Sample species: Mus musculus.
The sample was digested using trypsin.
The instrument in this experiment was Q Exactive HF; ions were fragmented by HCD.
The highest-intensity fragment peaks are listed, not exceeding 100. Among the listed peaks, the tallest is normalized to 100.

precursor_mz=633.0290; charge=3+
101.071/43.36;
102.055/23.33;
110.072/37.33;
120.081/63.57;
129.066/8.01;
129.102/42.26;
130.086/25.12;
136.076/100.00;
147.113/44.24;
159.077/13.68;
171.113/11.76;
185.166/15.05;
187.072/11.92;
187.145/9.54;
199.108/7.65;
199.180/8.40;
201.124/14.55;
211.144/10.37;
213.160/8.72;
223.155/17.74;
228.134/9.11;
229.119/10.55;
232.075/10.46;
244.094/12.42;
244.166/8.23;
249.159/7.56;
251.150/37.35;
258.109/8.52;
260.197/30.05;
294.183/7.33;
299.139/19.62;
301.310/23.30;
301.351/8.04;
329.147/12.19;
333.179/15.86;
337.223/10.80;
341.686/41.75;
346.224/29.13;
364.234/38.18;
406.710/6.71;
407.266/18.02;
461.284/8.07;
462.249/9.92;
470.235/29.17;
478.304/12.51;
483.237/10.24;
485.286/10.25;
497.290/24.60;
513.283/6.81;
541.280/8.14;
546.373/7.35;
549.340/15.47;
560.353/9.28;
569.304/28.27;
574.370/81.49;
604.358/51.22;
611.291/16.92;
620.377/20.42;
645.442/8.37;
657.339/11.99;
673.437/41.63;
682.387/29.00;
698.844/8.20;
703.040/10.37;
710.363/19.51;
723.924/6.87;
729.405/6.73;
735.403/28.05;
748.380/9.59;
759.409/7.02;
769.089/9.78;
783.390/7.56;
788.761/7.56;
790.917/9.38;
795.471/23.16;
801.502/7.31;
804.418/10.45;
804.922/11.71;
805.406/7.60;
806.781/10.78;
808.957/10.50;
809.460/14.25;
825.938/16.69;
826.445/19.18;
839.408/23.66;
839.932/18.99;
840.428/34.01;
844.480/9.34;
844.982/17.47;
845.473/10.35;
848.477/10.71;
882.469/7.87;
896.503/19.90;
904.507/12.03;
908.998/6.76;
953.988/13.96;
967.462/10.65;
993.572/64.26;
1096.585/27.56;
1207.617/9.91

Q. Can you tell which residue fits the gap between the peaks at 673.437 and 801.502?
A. The two peaks differ by 128.065; this matches glutamine (Q), residue mass 128.059.

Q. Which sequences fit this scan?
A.
1. HLLPLVQCPTLIVHGEK 99%

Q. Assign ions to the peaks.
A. y1 147.113, y3 333.179, y4 470.235, y5 569.304, y6 682.387, y7 795.471, y9 993.572, y9++ 497.290, y10 1096.585, b2 251.150, b3 364.234, b4 461.284, b5 574.370, b6 673.437, b6++ 337.223, b7 801.502, b8 904.507, y1-H2O 129.102, y1-NH3 130.086, y11-NH3 1207.617, b3-H2O 346.224, a2 223.155, a5 546.373, a6 645.442, internal PLVQC 541.280, Imm-Q 101.071, Imm-E 102.055, Imm-H 110.072

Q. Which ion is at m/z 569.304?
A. The ion observed at m/z 569.304 is y5. It represents the last 5 residues (VHGEK), charge 1+.